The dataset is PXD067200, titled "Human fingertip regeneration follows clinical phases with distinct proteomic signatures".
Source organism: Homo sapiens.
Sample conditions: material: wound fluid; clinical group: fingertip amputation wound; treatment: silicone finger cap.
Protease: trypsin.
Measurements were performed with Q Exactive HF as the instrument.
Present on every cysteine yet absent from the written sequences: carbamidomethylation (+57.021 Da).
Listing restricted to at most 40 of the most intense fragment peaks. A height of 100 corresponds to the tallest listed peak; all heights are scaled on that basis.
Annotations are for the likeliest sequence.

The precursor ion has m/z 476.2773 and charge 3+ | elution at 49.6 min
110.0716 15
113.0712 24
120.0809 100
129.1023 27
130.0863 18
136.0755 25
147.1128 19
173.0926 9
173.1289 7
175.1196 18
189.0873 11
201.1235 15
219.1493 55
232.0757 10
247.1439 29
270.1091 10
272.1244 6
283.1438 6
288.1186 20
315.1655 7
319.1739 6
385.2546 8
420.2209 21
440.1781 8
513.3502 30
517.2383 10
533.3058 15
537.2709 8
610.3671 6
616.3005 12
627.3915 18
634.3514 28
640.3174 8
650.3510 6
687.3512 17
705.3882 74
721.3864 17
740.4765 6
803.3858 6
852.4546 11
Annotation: 147.1128: y1, 513.3502: y4, 627.3915: y5, 740.4765: y6, 315.1655: b3, 517.2383: b4, 616.3005: b5, 687.3512: b6, 129.1023: y1-H2O, 130.0863: y1-NH3, 610.3671: y5-NH3
Suggested sequence: KGEW[Oxidation]VALNPLRK
Probability correct: 90%
Formula: C65H107N19O17 | Calculated mass: 1425.8092 Da | Share of listed intensity explained: 23% | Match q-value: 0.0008 | Organism: Homo sapiens | Neutral mass: 1425.810 Da